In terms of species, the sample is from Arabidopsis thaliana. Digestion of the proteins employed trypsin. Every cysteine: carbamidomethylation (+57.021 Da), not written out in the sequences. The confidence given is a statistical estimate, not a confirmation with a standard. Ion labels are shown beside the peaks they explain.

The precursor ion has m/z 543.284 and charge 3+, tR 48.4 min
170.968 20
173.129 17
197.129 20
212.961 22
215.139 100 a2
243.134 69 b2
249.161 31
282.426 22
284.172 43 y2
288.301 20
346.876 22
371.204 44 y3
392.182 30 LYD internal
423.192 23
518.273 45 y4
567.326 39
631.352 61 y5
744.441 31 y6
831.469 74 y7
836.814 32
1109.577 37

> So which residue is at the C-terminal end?
It is lysine (K).

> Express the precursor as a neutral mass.
Take the m/z, subtract 1.00728, multiply what remains by 3, and you get 1626.830 Da.

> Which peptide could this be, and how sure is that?
- IELYDYSLLFSHK (near certain)